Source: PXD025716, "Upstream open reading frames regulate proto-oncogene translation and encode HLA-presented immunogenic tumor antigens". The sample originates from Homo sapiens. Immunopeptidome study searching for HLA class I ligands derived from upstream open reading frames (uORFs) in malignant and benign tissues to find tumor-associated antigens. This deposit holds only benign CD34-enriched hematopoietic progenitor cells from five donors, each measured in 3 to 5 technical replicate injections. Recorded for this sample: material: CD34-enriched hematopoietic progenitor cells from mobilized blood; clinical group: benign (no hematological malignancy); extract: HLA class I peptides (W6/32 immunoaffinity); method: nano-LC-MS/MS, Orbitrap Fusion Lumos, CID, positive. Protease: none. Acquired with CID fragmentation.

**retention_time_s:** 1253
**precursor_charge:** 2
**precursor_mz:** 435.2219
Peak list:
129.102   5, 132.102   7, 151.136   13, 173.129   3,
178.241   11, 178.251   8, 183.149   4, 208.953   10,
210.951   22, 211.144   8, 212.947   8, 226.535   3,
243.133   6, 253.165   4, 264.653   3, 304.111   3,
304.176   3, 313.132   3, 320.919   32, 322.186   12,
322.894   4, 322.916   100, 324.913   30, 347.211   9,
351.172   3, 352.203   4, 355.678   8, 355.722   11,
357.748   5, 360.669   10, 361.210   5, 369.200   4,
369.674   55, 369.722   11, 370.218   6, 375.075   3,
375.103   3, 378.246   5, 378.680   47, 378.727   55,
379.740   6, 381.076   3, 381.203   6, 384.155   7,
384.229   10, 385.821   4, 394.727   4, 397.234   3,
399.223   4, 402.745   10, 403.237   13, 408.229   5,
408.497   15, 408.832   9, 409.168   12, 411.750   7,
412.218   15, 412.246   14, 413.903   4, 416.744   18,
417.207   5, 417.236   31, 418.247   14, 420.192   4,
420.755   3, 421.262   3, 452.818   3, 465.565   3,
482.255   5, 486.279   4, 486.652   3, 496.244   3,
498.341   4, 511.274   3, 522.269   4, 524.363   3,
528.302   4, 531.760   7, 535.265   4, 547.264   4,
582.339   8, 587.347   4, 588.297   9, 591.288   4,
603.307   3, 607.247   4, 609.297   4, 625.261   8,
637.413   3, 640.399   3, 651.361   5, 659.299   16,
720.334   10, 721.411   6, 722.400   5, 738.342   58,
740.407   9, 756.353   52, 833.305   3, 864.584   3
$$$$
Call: IPSHSSEL
ID confidence: 0.98
Modified residues: none
Formula: C37H60N10O14
Calculated monoisotopic mass: 868.4290 Da
Precursor mass error: +0.2 ppm
Bonds covered: 5 of 7
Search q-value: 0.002
Labelled peaks: y1+ (132.102) | a2+ (183.149) | b2+ (211.144) | y2-H2O+ (243.133) | internal SSE (304.111) | b7-H2O++ (360.669) | b7++ (369.674) | y7++ (378.680) | b5+ (522.269) | b6-H2O+ (591.288) | b6+ (609.297) | internal PSHSSE (625.261) | y6+ (659.299) | b7-H2O+ (720.334) | b7+ (738.342) | y7+ (756.353)